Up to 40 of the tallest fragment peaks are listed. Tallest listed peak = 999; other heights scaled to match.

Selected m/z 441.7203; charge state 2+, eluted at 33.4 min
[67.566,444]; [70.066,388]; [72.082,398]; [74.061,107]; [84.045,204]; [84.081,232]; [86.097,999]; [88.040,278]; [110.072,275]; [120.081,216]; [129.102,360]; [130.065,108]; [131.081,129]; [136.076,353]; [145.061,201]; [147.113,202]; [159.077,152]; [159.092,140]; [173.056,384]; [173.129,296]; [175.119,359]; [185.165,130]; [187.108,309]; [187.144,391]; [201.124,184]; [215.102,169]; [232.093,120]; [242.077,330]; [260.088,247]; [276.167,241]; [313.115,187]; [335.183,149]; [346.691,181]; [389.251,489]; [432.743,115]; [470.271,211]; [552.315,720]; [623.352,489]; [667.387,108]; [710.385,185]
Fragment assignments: 175.119: y1, 276.167: y2, 389.251: y3, 552.315: y4, 623.352: y5, 710.385: y6, 173.056: b2, 260.088: b3, 346.691: y6-H2O^2+, 242.077: b3-H2O, 313.115: b4-H2O, 88.040: a1, 145.061: a2, 232.093: a3, 131.081: internal SA-CO, 159.077: internal SA, 74.061: imm(T), 86.097: imm(L/I), 136.076: imm(Y)
Candidate: DGSAYITR
Match confidence: confident
Other contenders: none
Theoretical neutral mass: 881.4243 Da | Explained intensity: 55% | Taxon: Pristionchus pacificus | Neutral mass: 881.426 Da

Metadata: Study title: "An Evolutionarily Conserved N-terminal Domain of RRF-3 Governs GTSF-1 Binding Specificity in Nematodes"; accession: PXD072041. Organisms in this study: Caenorhabditis briggsae and Pristionchus pacificus. Digestion: trypsin. The fragmentation method was HCD, and the measurements were made on Q Exactive Plus.